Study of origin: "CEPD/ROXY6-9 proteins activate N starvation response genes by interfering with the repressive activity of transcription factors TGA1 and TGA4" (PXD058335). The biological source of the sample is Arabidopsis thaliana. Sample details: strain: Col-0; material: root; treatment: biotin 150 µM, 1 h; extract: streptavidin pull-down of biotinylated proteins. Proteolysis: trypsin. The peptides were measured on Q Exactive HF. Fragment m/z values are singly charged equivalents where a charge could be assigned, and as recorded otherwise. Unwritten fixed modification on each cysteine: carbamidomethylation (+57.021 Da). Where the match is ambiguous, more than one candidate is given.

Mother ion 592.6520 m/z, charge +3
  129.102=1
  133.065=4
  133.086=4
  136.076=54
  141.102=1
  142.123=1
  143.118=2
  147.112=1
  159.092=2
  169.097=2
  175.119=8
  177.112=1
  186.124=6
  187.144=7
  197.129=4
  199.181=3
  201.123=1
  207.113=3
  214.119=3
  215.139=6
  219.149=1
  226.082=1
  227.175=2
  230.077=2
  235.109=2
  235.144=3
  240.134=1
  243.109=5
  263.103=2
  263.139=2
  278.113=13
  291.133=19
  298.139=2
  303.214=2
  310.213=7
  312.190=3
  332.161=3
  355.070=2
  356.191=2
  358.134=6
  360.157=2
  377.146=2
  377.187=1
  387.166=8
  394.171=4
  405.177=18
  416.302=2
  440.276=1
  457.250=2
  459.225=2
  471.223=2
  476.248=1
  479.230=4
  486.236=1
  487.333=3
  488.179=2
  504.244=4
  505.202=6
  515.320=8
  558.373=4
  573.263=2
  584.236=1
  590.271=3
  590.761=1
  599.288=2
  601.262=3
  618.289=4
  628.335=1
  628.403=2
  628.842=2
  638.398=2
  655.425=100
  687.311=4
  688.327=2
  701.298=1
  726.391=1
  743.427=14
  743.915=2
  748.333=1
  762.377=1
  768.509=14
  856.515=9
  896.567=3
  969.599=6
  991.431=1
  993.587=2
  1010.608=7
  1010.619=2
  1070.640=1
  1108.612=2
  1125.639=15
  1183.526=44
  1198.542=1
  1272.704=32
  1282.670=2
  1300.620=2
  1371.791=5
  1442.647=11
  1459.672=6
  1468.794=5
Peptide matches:
1. (fo)-VYNVFDNQLPAALKR: 0.75
2. other: 0.25
Observed mass: 1774.934 Da
Matched peaks: 136.076 = Imm-Y; 141.102 = PA-28 internal; 169.097 = PA internal; 175.119 = y1; 186.124 = NV-28 internal; 214.119 = NV internal; 230.077 = DN internal; 235.109 = FD-28 internal; 240.134 = PAA internal; 243.109 = NQ internal; 263.103 = FD internal; 263.139 = a2; 278.113 = YN internal; 291.133 = b2; 303.214 = y2; 356.191 = NQL internal; 358.134 = DNQ internal; 377.146 = FDN internal; 387.166 = b3-18; 405.177 = b3; 416.302 = y3; 440.276 = y8-17^2+; 471.223 = DNQL internal; 476.248 = a4; 486.236 = b4-18; 487.333 = y4; 504.244 = b4; 505.202 = FDNQ internal; 558.373 = y5; 638.398 = y6-17; 655.425 = y6; 748.333 = b6-18; 768.509 = y7; 896.567 = y8; 993.587 = y9-17; 1010.608 = y9; 1108.612 = y10-17; 1125.639 = y10; 1272.704 = y11; 1468.794 = y13-17